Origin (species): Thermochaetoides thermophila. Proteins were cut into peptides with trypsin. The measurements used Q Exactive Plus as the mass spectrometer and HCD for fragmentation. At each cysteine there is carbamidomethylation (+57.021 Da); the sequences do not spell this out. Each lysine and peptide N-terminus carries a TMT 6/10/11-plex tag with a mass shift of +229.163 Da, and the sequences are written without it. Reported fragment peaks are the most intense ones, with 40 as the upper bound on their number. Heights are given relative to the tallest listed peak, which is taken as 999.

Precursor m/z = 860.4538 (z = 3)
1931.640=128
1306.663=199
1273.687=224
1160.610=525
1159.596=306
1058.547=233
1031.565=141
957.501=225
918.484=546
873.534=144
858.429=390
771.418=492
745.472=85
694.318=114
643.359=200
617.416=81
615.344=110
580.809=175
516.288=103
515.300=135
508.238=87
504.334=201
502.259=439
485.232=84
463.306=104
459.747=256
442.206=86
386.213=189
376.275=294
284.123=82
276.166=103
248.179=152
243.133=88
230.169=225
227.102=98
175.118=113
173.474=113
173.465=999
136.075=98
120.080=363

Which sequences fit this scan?
* DGIQQFLELFTTVNELPETR - 99%

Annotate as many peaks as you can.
{"imm. F": 120.08, "y1": 175.12, "PE internal": 227.10, "whole tag": 230.17, "LE internal": 243.13, "y2": 276.17, "y4-17": 485.23, "y4": 502.26, "b3": 515.30, "y5": 615.34, "b4": 643.36, "b5": 771.42, "y7": 858.43, "b6": 918.48, "y8": 957.50, "b7": 1031.57, "y9": 1058.55, "y10": 1159.60, "b8": 1160.61, "b9": 1273.69, "y11": 1306.66}